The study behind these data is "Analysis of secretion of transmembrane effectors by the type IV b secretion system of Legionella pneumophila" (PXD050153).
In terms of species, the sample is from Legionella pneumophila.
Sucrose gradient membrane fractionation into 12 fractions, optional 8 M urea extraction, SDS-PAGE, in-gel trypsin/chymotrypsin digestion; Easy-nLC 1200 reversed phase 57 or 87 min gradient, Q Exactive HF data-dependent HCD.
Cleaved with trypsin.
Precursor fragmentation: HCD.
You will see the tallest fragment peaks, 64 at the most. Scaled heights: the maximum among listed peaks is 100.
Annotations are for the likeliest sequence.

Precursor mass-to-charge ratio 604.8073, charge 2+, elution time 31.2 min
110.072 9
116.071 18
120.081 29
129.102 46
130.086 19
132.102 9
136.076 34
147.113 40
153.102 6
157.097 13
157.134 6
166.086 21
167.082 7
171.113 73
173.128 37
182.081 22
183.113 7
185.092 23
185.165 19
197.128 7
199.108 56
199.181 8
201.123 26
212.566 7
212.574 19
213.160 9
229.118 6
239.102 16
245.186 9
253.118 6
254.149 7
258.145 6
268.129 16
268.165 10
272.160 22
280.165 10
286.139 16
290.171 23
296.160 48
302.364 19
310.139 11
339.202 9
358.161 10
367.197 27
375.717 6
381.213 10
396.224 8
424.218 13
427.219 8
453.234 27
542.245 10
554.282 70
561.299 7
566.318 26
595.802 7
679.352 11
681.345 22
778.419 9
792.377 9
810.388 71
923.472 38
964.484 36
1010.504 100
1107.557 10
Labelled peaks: {"y1+ +K": 147.113, "y2+ +E[Methyl]": 290.171, "y3+ +Y": 453.234, "y4+ +L": 566.318, "y5+ +D": 681.345, "y6+ +E": 810.388, "y7+ +I": 923.472, "y8+ +S": 1010.504, "y9+ +P": 1107.557, "y9++": 554.282, "b2+ +TP": 199.108, "b3+ +S": 286.139, "y1-H2O+": 129.102, "y1-NH3+": 130.086, "y2-H2O+": 272.160, "y6-H2O+": 792.377, "b3-H2O+": 268.129, "b4-H2O+": 381.213, "a2+": 171.113, "a3+": 258.145, "prec-H2O++": 595.802, "int PS-CO": 157.097, "int PS-H2O": 167.082, "int SI-CO": 173.128, "int SI-H2O": 183.113, "int PS": 185.092, "int SI": 201.123, "int DL": 229.118, "int IED": 358.161, "int PSIE": 427.219, "int PSIED": 542.245, "imm(Y)": 136.076}
Peptide candidates: {"TPSIEDLYE[Methyl]K": 0.90}
Modifications: methylation on E9
Elemental formula: C54H85N11O20
Calculated monoisotopic mass: 1207.5972 Da
Share of listed intensity explained: 66%
Backbone bonds with an ion: 9 of 9
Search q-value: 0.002
Precursor neutral mass: 1207.600 Da